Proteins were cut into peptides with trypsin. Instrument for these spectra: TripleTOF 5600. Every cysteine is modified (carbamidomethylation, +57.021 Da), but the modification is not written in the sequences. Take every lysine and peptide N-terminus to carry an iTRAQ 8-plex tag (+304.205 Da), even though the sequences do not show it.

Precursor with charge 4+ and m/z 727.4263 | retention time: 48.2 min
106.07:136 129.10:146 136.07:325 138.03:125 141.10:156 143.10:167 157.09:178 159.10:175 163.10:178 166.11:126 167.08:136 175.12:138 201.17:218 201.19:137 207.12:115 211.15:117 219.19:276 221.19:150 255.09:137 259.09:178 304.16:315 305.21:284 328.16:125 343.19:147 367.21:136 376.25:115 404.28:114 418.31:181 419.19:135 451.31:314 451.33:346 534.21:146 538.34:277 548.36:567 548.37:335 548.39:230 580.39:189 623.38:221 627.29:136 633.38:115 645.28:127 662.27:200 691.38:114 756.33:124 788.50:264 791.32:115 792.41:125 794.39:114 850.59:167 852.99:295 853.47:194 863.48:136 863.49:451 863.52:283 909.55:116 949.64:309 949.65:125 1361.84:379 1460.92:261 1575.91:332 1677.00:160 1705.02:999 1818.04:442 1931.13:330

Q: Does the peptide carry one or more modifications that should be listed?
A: No, there is none to report.

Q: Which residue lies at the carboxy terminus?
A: That is lysine (K).

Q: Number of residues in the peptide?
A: Its length is 18 residues.

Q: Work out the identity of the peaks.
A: 451.33 (y1+) | 548.37 (y2+) | 863.49 (y5+) | 850.59 (b2+) | 949.65 (b3+) | 1361.84 (b7+) | 1460.92 (b8+) | 1705.02 (b10+) | 852.99 (b10++) | 1818.04 (b11+) | 909.55 (b11++) | 1931.13 (b12+) | 1677.00 (a10+)

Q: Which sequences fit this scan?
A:
  IKVPISDVDEILLPSMPK [99%]

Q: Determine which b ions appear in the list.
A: b2, b3, b7, b8, b10, b11 and b12.

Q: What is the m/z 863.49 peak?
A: The peak at m/z 863.49 comes from y5+, that is, the last 5 residues (PSMPK), charge 1+.

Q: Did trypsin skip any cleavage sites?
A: Count: 1. Location: after K2.

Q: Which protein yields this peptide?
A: Glycosyltransferase (Ahy_B04g073560, A0A444ZQR5), residues 186 to 203.